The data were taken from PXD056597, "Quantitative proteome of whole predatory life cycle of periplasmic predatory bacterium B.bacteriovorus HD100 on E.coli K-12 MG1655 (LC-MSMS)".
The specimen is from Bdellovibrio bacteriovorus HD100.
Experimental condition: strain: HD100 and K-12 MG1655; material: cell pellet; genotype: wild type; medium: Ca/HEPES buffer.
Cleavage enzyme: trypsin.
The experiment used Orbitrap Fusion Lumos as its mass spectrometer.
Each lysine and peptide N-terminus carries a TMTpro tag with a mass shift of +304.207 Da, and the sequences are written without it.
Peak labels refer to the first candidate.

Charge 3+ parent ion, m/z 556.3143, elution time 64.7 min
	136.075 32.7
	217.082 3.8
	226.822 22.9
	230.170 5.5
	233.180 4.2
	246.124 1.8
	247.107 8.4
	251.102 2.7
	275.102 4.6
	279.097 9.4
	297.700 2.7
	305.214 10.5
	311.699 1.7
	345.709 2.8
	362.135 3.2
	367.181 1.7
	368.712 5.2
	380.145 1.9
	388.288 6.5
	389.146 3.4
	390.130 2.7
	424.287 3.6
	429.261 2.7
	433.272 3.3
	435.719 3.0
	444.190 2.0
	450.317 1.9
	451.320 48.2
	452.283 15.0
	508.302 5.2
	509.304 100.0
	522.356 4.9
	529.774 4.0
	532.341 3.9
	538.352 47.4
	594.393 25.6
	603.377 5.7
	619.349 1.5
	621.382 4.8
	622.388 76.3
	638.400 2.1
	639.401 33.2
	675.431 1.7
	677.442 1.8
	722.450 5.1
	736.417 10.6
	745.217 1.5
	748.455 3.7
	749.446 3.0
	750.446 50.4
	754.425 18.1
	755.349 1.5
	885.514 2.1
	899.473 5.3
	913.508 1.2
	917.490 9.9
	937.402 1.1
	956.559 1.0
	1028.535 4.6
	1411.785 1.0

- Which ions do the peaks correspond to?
  imm. Y at 136.08, internal DT at 217.08, internal YD-CO at 251.10, internal YD at 279.10, whole tag at 305.21, internal YDT-H2O at 362.14, y4-H2O++ at 368.71, internal YDT at 380.15, a1 at 424.29, y1 at 451.32, b1 at 452.28, b2 at 509.30, y2 at 538.35, a3 at 594.39, b3 at 622.39, y3 at 639.40, a4 at 722.45, y4-H2O at 736.42, b4 at 750.45, y4 at 754.43, a5 at 885.51, y5-H2O at 899.47, b5 at 913.51, y5 at 917.49, b6 at 1028.54

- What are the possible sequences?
  FGIQYDTSK
Confidence in the match: near certain

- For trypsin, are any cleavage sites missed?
  None present.

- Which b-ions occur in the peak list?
  b1, b2, b3, b4, b5 and b6.

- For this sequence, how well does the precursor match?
  The error is -0.7 ppm, given a calculated m/z of 556.3147.